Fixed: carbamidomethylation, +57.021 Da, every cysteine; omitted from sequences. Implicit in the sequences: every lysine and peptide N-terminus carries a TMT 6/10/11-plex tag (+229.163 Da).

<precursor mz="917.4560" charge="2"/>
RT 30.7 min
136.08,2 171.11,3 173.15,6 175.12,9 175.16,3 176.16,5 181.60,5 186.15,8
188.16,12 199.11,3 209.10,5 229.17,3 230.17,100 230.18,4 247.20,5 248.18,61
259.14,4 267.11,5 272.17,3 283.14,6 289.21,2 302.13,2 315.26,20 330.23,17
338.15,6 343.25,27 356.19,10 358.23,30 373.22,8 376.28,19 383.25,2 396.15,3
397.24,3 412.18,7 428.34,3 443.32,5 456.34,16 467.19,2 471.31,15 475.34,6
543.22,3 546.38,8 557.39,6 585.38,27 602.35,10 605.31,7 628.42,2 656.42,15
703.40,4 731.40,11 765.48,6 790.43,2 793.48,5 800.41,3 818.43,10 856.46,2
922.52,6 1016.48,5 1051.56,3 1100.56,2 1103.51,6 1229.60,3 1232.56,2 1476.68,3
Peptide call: QLMESPANEMTPTR
How sure: 0.99
Other candidates: n/a
PTMs: only the fixed ones | Formula: C73[13C]4H129N20[15N]O26S2 | Error: +0.6 ppm | Share of listed intensity explained: 46% | Protein match: Cytosol aminopeptidase (Lap3, Q68FS4) | Location: 201-214 | Protein's organism: Rattus norvegicus | Neutral mass: 1832.897 Da | Stretches of unproven order: P6-N8, M10-T11, P12-T13
Annotated peaks: y(1) (175.12) | tag ion (230.17) | y(2)-NH3 (259.14) | int. PAN (283.14) | a(1) (330.23) | y(3)-NH3 (356.19) | b(1) (358.23) | y(3) (373.22) | int. PANE (412.18) | a(2) (443.32) | b(2) (471.31) | int. PANEM (543.22) | b(3) (602.35) | y(5) (605.31) | a(4) (703.40) | b(4) (731.40) | a(5) (790.43) | b(5)-H2O (800.41) | b(5) (818.43) | y(9) (1016.48) | b(8) (1100.56) | y(10) (1103.51) | b(9) (1229.60) | y(11) (1232.56) | y(13) (1476.68)

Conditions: Species of origin: Rattus norvegicus. The digest was prepared with trypsin. Fragmentation: HCD; instrument: Orbitrap Fusion.